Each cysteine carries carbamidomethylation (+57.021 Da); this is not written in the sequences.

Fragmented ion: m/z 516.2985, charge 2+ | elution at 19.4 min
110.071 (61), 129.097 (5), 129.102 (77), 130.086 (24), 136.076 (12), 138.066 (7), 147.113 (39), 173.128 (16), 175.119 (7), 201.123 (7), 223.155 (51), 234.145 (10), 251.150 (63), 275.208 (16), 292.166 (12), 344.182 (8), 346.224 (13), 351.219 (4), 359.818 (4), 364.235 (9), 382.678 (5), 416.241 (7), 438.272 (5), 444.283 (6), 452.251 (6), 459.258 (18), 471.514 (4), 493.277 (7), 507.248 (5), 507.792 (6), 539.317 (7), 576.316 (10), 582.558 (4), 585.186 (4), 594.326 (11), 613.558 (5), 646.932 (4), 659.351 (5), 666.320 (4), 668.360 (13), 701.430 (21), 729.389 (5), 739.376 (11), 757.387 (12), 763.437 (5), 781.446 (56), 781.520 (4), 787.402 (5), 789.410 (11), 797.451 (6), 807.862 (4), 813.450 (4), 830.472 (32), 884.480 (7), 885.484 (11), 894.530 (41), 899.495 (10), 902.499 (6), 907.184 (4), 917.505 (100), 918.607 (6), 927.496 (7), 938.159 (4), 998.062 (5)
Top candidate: HLIETYKK
Confidence: near certain
Next best: n/a
PTMs: none; Monoisotopic mass: 1030.5811 Da; Matched intensity: 61%; Precursor neutral mass: 1030.582 Da; Order taken from the database: none
Annotated peaks:
110.07: immonium H
129.10: y1-H2O
130.09: y1-NH3
136.08: immonium Y
147.11: y1
223.16: a2
251.15: b2
275.21: y2
292.17: internal YK
344.18: internal IET
346.22: b3-H2O
364.24: b3
438.27: y3
493.28: b4
507.25: internal IETY
539.32: y4
576.32: b5-H2O
594.33: b5
668.36: y5
729.39: a6
739.38: b6-H2O
757.39: b6
763.44: y6-H2O
781.45: y6
885.48: b7
894.53: y7
Likely co-fragmented peptide: ISETRPLSK [z=2] - b2 201.12, y2 234.15, y4 444.28, y6 701.43, b7 797.45, y7 830.47, b8 884.48, y8 917.51

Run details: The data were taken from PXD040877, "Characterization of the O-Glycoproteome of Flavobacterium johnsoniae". Organism(s): Flavobacterium johnsoniae UW101. Conditions of this sample: strain: UW101; extract: SDS-PAGE gel bands, trypsin digest. The proteins were cleaved with trypsin. Instrument used: Orbitrap Fusion Lumos.